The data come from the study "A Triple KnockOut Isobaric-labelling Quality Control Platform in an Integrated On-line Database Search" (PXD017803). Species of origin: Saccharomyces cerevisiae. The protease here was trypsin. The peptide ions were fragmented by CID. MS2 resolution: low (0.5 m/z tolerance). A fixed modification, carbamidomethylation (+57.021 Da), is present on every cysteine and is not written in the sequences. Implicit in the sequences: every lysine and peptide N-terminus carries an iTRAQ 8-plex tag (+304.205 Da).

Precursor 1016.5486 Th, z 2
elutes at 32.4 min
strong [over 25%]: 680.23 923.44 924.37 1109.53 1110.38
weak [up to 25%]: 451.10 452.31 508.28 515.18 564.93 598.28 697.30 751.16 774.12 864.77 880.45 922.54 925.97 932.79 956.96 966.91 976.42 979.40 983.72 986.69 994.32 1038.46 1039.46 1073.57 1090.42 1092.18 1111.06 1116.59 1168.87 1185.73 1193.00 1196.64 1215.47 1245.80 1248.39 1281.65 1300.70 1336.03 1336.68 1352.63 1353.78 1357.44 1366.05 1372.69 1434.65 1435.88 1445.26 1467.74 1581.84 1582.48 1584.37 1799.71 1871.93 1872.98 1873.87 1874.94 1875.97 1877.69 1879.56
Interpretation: FLDAENDPEVFK
Confidence: very high, 99%
PTMs: only the fixed ones
Intensity explained: 59%
Organism: Saccharomyces cerevisiae
Order not shown by the fragments: F1-L2, P8-E9
Fragment ions:
451.10  y(1)
598.28  y(2)
697.30  y(3)
923.44  y(5)
1038.46  y(6)
1281.65  y(8)
1352.63  y(9)
1467.74  y(10)
680.23  b(3)
880.45  b(5)
994.32  b(6)
1109.53  b(7)
1434.65  b(10)
1581.84  b(11)
976.42  b(6)-H2O
924.37  y(5) isotope
1110.38  b(7) isotope
1353.78  y(9) isotope